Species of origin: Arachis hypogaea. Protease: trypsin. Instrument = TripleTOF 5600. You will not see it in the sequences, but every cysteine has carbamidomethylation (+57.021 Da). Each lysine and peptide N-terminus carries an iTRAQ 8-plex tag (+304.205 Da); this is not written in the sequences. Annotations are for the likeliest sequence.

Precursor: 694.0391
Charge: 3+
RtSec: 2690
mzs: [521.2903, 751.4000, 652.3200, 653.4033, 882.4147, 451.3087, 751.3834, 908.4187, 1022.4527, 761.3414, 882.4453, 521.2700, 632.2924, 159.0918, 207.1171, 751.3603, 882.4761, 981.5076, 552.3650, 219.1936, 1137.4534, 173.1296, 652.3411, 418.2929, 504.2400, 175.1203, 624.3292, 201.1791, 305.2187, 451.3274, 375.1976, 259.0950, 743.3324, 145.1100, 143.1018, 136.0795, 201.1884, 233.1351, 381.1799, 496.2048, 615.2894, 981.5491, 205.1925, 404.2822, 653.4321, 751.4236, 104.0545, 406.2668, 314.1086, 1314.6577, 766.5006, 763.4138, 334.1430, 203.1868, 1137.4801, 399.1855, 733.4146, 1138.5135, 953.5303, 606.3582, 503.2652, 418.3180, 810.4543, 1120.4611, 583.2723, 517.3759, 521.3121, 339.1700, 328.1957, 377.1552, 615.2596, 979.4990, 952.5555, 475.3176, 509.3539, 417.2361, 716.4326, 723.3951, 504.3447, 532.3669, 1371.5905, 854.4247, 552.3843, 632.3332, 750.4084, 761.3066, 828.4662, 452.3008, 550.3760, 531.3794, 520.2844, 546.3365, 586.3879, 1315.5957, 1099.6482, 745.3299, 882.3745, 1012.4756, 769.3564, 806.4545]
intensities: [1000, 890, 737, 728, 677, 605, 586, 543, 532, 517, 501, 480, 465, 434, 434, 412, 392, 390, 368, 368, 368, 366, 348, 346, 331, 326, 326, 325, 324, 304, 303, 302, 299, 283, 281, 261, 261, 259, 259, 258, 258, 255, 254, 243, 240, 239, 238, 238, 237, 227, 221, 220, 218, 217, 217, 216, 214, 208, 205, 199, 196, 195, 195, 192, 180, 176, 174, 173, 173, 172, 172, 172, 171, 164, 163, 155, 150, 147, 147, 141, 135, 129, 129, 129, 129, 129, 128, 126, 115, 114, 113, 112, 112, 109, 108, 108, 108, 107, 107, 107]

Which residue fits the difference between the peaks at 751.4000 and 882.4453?
They sit 131.0453 apart, and that matches methionine (M) (residue mass 131.0405).

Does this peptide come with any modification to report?
The answer is yes: deamidation on N2.

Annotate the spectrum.
552.3650: y2; 653.4033: y3; 766.5006: y4; 952.5555: y6; 1099.6482: y7; 406.2668: b1; 521.2903: b2; 652.3200: b3; 751.4000: b4; 882.4453: b5; 981.5076: b6; 1314.6577: b9; 624.3292: a3; 334.1430: int FGE; 104.0545: imm M

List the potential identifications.
TN[+0.9840]MVMVFGEITTK, secure, 99%

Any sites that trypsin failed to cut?
No missed cleavages.